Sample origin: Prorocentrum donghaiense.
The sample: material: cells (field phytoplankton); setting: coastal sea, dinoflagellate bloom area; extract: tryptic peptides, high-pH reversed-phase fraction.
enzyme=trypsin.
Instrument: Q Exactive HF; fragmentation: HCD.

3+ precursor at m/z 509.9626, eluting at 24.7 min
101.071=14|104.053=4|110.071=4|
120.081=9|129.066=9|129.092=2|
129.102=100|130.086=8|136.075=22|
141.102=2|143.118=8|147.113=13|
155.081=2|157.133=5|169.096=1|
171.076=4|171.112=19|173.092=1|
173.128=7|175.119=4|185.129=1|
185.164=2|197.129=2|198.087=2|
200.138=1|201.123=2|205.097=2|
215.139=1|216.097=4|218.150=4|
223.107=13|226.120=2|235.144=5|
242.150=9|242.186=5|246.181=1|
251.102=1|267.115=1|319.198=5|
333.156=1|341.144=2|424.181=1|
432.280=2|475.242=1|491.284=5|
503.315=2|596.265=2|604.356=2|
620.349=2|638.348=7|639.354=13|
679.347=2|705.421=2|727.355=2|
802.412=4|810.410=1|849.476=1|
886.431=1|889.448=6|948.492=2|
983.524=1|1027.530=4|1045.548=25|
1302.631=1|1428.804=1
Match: LGAIKPGADTTALTAK
Assignment confidence: firm, 99%
Other possibilities: none in contention
Modifications: none; Chemical formula: C67H118N18O22; Theoretical neutral mass: 1526.8668 Da; Precursor mass error: -0.5 ppm; Explained intensity: 54%; Cleavages seen: 11 of 15; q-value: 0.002; Observed mass: 1526.866 Da; Order not fixed by the main ion series: L1-G2, I4-K5, G7-D9
Peak annotations:
- y1, 147.113
- y2, 218.150
- y3, 319.198
- y4, 432.280
- y5, 503.315
- y6, 604.356
- y7, 705.421
- y10, 948.492
- y11, 1045.548
- b2, 171.112
- b3, 242.150
- y1-H2O, 129.102
- y1-NH3, 130.086
- y2-H2O, 200.138
- y2-NH3, 201.123
- y11-H2O, 1027.530
- a2, 143.118
- internal-PGA, 226.120
- internal-PGAD, 341.144